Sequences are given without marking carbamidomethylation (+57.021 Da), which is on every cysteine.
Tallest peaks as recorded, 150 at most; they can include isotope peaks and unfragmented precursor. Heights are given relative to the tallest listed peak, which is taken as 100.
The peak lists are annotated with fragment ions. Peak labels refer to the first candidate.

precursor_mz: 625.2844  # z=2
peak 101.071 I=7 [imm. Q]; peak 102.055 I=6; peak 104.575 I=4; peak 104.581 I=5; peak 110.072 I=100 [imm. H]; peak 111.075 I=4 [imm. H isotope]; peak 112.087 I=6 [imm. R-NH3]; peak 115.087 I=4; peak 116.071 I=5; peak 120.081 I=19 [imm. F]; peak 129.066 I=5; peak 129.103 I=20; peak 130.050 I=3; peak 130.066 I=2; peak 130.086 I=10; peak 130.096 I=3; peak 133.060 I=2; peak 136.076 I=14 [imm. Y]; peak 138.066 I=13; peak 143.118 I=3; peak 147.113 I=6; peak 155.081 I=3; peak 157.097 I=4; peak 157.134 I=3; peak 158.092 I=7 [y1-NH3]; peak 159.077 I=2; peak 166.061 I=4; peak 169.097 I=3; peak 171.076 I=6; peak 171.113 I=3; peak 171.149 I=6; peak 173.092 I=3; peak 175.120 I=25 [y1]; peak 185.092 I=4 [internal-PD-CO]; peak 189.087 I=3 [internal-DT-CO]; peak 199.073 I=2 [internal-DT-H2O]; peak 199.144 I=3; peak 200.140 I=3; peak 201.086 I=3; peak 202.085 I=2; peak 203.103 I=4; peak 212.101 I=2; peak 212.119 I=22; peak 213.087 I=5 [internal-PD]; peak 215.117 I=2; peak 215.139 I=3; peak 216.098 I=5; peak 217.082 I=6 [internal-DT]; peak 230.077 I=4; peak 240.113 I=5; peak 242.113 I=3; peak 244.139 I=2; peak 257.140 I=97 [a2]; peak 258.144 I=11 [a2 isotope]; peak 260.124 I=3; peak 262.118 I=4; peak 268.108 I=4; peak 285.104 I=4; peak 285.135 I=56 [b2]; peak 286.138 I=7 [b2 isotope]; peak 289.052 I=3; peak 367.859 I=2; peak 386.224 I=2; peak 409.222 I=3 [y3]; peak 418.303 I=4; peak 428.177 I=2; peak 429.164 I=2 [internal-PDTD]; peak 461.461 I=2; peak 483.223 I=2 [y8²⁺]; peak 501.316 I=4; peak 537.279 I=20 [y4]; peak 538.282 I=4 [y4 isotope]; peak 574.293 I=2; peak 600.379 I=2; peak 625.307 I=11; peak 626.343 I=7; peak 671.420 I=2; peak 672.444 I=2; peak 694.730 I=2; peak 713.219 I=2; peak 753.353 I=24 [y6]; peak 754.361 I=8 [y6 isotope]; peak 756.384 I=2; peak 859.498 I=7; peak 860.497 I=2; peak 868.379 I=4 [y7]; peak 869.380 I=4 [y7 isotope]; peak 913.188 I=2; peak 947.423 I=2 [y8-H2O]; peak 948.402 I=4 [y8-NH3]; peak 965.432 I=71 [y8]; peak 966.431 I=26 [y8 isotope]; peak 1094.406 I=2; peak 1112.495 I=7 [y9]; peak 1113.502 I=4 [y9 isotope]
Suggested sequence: HFPDTDQAYR
Certainty: secure, 99%
Modified residues: none
Molecular formula: C55H76N16O18
Intensity explained: 67%
Bonds covered: 7 of 9
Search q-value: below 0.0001
Protein: 2-C-methyl-D-erythritol 2,4-cyclodiphosphate synthase (ispF, Q7WCW4)
Location: 64-73

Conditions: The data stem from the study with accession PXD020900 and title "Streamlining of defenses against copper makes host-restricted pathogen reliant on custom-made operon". This sample is of Bordetella bronchiseptica origin. Experimental condition: material: cells; medium: Stainer-Scholte medium. Digestion protease: trypsin. The mass spectrometer used for acquisition was Q Exactive.